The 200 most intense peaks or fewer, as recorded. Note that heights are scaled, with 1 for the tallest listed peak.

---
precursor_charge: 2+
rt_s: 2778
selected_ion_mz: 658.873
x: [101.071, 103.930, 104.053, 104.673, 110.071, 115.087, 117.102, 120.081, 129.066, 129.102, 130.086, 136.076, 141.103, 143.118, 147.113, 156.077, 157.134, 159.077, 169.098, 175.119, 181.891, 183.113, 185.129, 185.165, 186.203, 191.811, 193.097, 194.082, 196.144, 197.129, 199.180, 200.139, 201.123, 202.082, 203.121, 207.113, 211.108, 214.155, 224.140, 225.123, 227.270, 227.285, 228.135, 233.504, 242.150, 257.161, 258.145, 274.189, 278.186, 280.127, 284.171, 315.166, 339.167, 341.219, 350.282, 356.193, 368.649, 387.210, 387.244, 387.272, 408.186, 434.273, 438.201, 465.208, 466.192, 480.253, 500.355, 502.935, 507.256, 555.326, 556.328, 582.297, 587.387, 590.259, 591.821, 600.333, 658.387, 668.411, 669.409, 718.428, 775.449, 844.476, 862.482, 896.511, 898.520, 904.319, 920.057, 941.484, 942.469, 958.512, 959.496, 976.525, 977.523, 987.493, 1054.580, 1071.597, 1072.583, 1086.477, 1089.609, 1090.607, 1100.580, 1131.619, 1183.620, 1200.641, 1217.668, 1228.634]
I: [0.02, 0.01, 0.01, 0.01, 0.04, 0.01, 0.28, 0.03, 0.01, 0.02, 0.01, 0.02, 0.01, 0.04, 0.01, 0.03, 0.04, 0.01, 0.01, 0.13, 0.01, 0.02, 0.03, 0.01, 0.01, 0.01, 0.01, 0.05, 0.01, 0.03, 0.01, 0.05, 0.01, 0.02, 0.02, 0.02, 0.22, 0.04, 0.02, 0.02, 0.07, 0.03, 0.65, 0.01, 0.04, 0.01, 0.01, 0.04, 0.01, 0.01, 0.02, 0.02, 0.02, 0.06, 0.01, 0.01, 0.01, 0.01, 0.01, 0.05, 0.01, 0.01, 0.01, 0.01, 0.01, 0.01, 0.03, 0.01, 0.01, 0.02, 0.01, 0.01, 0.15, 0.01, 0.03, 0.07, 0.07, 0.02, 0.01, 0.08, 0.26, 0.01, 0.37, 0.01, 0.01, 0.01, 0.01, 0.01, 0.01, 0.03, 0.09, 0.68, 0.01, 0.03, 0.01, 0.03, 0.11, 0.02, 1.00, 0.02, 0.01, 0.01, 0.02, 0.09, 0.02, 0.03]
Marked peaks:
m/z 101.071: immonium Q
m/z 104.053: immonium M
m/z 175.119: y1
m/z 183.113: int(SL-H2O)
m/z 200.139: a2
m/z 201.123: int(SL)
m/z 202.082: int(NS)
m/z 211.108: b2-NH3
m/z 214.155: int(QL-CO)
m/z 228.135: b2
m/z 242.150: int(QL)
m/z 257.161: y2-NH3
m/z 274.189: y2
m/z 315.166: int(LNS)
m/z 341.219: b3
m/z 356.193: int(QLN)
m/z 387.272: y3
m/z 480.253: y9-NH3++
m/z 500.355: y4
m/z 587.387: y5
m/z 600.333: y11-H2O++
m/z 718.428: y6
m/z 775.449: y7
m/z 844.476: y8-H2O
m/z 862.482: y8
m/z 958.512: y9-H2O
m/z 959.496: y9-NH3
m/z 976.525: y9
m/z 977.523: y9 isotope
m/z 1071.597: y10-H2O
m/z 1072.583: y10-NH3
m/z 1089.609: y10
m/z 1090.607: y10 isotope
m/z 1200.641: y11-NH3
m/z 1217.668: y11
What it could be:
1. VQLNSGMSLIVR - 99%
Modifications: none
Chemical formula: C56H101N17O17S
Calculated monoisotopic mass: 1315.7282 Da
Share of listed intensity explained: 75%
Backbone bonds with an ion: 11 of 11
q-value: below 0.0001
Order not shown by the fragments: none

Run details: Cleavage enzyme: trypsin. Fragmentation method: HCD.